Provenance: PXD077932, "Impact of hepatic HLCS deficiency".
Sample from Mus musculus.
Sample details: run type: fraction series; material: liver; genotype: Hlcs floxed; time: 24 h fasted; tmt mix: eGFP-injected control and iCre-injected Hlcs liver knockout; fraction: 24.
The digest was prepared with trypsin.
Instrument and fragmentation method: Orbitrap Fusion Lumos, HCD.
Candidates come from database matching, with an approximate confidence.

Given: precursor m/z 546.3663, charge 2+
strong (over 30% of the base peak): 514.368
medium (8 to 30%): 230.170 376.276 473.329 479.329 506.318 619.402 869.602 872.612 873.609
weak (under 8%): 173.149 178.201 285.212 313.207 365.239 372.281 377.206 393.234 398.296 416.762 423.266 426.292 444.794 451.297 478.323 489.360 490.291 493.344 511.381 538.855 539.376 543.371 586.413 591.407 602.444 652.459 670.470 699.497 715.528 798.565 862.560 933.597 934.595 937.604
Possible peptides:
1) VHRLPLK(tmt)	unlikely
2) VHLRPLK(tmt)	unlikely
Annotation (first sequence): y1 at 376.28, y2 at 489.36, y3 at 586.41, y4 at 699.50, b3 at 393.23, b4 at 506.32, a3 at 365.24, a4 at 478.32, intact tag at 230.17